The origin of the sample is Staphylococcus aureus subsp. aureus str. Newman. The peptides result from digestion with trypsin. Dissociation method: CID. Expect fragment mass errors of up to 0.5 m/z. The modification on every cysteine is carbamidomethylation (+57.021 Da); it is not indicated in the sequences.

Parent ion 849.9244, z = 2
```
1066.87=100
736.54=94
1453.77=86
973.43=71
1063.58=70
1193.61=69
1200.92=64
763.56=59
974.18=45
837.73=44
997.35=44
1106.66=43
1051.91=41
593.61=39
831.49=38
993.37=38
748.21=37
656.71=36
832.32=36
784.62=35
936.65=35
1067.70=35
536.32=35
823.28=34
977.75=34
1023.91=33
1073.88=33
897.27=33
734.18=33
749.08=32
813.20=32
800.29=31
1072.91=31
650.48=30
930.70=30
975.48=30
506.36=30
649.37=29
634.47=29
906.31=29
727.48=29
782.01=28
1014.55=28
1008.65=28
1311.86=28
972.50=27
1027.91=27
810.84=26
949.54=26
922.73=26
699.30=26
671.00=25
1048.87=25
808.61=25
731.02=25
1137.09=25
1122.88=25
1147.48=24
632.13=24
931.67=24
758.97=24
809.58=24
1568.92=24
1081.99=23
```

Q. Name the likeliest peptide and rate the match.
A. FNALFEDVEQFLNI, 0.99

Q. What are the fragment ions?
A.
* 506.36 = y4
* 634.47 = y5
* 763.56 = y6
* 977.75 = y8
* 1106.66 = y9
* 593.61 = b5
* 837.73 = b7
* 936.65 = b8
* 1193.61 = b10
* 1453.77 = b12

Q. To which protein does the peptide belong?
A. HTH-type transcriptional regulator SarX (sarX, Q99VV3), residues 106 to 119.